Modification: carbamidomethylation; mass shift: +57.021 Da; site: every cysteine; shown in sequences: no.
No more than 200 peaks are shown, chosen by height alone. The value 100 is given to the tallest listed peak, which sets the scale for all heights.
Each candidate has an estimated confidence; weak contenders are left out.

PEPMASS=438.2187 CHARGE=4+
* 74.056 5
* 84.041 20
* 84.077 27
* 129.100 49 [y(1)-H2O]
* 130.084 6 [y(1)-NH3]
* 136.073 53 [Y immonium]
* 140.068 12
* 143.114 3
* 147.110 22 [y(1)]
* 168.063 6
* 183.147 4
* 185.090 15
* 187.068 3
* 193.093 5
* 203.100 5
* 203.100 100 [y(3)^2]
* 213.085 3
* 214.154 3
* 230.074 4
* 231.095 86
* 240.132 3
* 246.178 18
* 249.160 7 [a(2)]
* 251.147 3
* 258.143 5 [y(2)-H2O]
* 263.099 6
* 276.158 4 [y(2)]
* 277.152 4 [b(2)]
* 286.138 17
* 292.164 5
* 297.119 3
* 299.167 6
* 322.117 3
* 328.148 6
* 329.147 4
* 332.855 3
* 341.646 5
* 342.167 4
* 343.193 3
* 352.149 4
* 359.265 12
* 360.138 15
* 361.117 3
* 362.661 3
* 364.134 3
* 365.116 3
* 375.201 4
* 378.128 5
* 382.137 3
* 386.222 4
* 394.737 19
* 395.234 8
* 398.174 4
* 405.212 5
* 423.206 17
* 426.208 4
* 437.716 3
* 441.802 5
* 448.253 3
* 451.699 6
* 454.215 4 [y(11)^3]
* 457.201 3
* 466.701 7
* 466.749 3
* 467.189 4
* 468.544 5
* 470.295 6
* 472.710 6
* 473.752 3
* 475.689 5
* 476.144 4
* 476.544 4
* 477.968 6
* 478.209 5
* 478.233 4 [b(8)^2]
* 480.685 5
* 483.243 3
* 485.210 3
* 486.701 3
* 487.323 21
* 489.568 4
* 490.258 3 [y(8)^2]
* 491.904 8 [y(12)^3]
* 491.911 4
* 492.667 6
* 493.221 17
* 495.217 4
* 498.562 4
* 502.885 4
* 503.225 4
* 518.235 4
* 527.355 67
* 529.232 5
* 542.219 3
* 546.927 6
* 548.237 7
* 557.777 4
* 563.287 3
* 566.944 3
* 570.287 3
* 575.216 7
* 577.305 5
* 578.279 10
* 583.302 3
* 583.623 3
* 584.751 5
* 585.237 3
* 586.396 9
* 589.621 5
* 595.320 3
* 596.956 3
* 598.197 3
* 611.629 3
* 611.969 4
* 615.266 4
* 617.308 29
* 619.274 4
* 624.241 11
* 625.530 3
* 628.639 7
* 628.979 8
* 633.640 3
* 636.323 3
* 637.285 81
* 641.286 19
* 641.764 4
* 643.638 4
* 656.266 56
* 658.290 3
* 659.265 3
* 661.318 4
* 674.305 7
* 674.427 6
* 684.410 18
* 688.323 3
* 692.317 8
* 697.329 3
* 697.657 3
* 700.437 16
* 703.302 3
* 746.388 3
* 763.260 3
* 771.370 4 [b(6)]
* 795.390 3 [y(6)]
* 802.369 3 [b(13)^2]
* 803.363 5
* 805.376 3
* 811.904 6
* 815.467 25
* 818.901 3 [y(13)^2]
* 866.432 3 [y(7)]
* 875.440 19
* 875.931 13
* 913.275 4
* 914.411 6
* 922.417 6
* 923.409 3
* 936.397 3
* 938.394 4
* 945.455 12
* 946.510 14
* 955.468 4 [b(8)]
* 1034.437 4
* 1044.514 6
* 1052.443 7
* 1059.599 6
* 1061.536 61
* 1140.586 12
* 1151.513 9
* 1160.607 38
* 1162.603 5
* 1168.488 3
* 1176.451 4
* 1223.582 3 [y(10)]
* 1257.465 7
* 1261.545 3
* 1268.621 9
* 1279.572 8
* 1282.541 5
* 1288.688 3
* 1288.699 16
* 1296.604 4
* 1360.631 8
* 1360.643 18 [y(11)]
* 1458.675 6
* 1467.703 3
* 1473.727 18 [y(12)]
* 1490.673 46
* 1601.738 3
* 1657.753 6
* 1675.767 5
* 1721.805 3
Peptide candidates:
  LYIHEDIADKFEEK (prob. 0.80)
Precursor neutral mass: 1748.846 Da

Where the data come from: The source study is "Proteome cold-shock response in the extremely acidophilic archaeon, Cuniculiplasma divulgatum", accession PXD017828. The sample originates from Cuniculiplasma divulgatum. Sample conditions: strain: S5 (JCM 30642T); material: cells; medium: modified DSMZ medium 88. Protein cleavage by trypsin.